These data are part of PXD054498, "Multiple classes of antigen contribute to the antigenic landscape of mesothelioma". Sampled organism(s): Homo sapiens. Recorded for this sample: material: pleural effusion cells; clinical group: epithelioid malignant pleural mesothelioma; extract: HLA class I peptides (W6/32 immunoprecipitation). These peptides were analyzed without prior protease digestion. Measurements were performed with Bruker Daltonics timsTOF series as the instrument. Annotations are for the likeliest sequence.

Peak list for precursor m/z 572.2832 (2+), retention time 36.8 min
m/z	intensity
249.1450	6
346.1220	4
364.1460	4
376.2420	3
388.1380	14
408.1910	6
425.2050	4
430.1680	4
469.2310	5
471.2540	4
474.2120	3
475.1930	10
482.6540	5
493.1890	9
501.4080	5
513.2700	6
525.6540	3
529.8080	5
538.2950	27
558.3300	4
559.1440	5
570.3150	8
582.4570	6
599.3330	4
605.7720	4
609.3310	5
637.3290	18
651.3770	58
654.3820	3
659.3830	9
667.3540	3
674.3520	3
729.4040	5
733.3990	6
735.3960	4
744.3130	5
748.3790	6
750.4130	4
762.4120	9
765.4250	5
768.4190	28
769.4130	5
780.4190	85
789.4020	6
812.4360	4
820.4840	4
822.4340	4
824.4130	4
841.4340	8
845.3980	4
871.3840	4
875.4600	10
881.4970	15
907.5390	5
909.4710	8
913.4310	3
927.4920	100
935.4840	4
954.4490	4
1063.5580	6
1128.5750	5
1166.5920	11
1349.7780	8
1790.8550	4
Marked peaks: y3 (425.2050) | y4 (538.2950) | y5 (651.3770) | y6 (780.4190) | y7 (927.4920) | b3 (364.1460) | b4 (493.1890) | b7 (875.4600) | y3-NH3 (408.1910) | y6-H2O (762.4120) | y7-H2O (909.4710)
Suggested sequence: SEFELLRSY [confident, 99%]
PTMs: none | Chemical formula: C52H78N12O17 | Precursor error: -7.8 ppm | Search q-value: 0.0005 | Taxon: Homo sapiens